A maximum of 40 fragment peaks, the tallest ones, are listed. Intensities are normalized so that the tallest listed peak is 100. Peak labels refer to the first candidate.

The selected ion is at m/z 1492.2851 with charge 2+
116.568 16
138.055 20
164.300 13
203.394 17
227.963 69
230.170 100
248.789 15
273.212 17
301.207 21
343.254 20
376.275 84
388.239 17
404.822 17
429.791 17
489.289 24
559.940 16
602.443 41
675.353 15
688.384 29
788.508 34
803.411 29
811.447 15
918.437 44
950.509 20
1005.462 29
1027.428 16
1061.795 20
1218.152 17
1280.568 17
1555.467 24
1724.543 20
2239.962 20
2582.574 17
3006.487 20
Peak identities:
376.275,y1 +K(+229.16)
602.443,y3 +LL
788.508,y5 +GE
301.207,b1 +(+229.16)-A
388.239,b2 +S
489.289,b3 +T
688.384,b5 +AQ
803.411,b6 +D
918.437,b7 +D
1005.462,b8 +S
273.212,a1
230.170,whole tag
Peptide: (+229.16)-ASTAQDDSTGDGTTTTVMLIGELLK(+229.16) (fairly confident)
PTMs: a TMT 6/10/11-plex tag on the N-terminus and a TMT 6/10/11-plex tag on K25 | Chemical formula: C120[13C]8H217N29[15N]2O47S | Calculated monoisotopic mass: 2982.5473 Da | Precursor error: +2.8 ppm | Intensity explained: 52% | Protein: Chaperonin containing TCP1 subunit 6 (CCT6, Q9VXQ5) | Location: 80-104 | Order not fixed by the main ion series: A4-Q5, T9-I20, G21-E22

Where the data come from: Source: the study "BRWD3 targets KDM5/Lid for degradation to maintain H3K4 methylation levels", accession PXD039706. Source species: Drosophila melanogaster. Conditions of this sample: material: embryos; time: 18-24 h after egg laying; extract: anti-HA immunoprecipitation; mixed conditions: BRWD3-HA IP and Oregon-R control IP, 3 replicates each. The sample was digested using trypsin. Spectra were recorded on Orbitrap Fusion using HCD fragmentation.